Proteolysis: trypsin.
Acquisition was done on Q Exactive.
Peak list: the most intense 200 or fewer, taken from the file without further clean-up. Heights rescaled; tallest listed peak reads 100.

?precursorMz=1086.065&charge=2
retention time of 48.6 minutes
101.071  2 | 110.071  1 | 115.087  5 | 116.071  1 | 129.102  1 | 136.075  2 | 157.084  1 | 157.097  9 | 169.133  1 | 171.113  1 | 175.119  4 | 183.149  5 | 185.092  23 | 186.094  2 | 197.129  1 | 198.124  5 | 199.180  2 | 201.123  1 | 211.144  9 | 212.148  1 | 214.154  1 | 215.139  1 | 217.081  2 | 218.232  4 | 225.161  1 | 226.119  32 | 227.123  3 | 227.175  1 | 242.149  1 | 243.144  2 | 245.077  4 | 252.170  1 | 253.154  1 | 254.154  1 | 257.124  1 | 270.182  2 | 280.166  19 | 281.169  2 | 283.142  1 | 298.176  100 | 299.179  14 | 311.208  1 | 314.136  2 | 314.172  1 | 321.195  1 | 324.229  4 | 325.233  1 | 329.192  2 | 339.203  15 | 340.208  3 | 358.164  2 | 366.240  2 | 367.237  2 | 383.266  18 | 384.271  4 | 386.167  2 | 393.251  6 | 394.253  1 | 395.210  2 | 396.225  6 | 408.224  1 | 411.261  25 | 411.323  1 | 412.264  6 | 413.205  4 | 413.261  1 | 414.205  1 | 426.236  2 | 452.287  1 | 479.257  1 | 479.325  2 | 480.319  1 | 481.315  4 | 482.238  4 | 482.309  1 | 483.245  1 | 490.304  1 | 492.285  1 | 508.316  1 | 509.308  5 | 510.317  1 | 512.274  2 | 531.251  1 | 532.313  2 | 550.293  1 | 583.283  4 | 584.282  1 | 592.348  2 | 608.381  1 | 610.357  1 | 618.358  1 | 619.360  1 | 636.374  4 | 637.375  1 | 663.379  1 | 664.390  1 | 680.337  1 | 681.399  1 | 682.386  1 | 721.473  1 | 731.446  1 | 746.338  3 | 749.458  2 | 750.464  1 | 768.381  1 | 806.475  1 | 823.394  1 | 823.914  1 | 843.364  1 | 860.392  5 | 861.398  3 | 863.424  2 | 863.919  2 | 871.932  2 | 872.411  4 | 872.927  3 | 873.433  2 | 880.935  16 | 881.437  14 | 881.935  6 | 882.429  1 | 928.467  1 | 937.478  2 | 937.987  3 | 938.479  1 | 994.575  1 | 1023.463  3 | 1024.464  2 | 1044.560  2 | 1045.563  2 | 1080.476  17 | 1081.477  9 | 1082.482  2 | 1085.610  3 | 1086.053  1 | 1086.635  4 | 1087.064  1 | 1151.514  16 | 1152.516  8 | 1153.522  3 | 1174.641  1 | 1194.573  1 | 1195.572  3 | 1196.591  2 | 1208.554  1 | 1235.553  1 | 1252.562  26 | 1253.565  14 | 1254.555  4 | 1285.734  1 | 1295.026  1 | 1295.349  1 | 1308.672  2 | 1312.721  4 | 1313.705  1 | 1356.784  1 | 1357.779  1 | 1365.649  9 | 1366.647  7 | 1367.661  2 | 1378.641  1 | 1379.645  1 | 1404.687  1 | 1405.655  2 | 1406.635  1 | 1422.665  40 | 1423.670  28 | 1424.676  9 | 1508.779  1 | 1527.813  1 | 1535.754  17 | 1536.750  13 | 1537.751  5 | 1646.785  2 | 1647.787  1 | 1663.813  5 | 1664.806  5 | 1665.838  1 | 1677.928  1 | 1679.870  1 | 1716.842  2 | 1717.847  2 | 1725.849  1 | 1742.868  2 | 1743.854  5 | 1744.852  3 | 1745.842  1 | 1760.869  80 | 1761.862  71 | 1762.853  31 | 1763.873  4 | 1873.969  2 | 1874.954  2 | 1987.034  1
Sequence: SPLLPQLGLTAGYNYTSGYR
Estimated probability: 99%
Modified residues: none | Formula: C99H151N25O30 | Explained intensity: 86% | Bond coverage: 15 of 19 | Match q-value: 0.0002 | Order not fixed by the main ion series: S1-P2, N14-Y15, S17-Y19
Assigned peaks: 101.071 -> imm Q, 136.075 -> imm Y, 157.097 -> a2, 171.113 -> int(LG), 175.119 -> y1, 183.149 -> int(PL-CO), 185.092 -> b2, 186.094 -> b2+i, 197.129 -> int(LT-H2O), 198.124 -> int(PQ-CO), 199.180 -> int(LL-CO), 211.144 -> int(PL), 212.148 -> int(PL)+i, 214.154 -> int(QL-CO), 215.139 -> int(LT), 226.119 -> int(PQ), 227.123 -> int(PQ)+i, 227.175 -> int(LL), 242.149 -> int(QL), 270.182 -> a3, 280.166 -> b3-H2O, 281.169 -> b3-H2O+i, 298.176 -> b3, 299.179 -> b3+i, 324.229 -> int(PLL), 325.233 -> int(PLL)+i, 339.203 -> int(LPQ), 340.208 -> int(LPQ)+i, 383.266 -> a4, 384.271 -> a4+i, 393.251 -> b4-H2O, 394.253 -> b4-H2O+i, 396.225 -> int(PQLG), 411.261 -> b4, 412.264 -> b4+i, 452.287 -> int(LLPQ), 480.319 -> a5, 482.238 -> y4, 483.245 -> y4+i, 490.304 -> b5-H2O, 508.316 -> b5, 509.308 -> int(PQLGL), 510.317 -> int(PQLGL)+i, 583.283 -> y5, 584.282 -> y5+i, 608.381 -> a6, 610.357 -> int(PQLGLT), 618.358 -> b6-H2O, 636.374 -> b6, 637.375 -> b6+i, 731.446 -> b7-H2O, 749.458 -> b7, 750.464 -> b7+i, 768.381 -> y14²⁺, 806.475 -> b8, 843.364 -> y7-NH3, 860.392 -> y7, 861.398 -> y7+i, 871.932 -> y16-H2O²⁺, 880.935 -> y16²⁺, 881.437 -> y16²⁺+i, 881.935 -> y16²⁺+2i, 882.429 -> y16²⁺+3i, 928.467 -> y17-H2O²⁺, 937.478 -> y17²⁺, 937.987 -> y17²⁺+i, 1023.463 -> y8, 1024.464 -> y8+i, 1080.476 -> y9, 1081.477 -> y9+i, 1082.482 -> y9+2i, 1151.514 -> y10, 1152.516 -> y10+i, 1153.522 -> y10+2i, 1252.562 -> y11, 1253.565 -> y11+i, 1365.649 -> y12, 1366.647 -> y12+i, 1367.661 -> y12+2i, 1422.665 -> y13, 1423.670 -> y13+i, 1424.676 -> y13+2i, 1535.754 -> y14, 1536.750 -> y14+i, 1537.751 -> y14+2i, 1646.785 -> y15-NH3, 1647.787 -> y15-NH3+i, 1663.813 -> y15, 1664.806 -> y15+i, 1742.868 -> y16-H2O, 1743.854 -> y16-NH3, 1744.852 -> y16-NH3+i, 1745.842 -> y16-NH3+2i, 1760.869 -> y16, 1761.862 -> y16+i, 1762.853 -> y16+2i, 1987.034 -> y18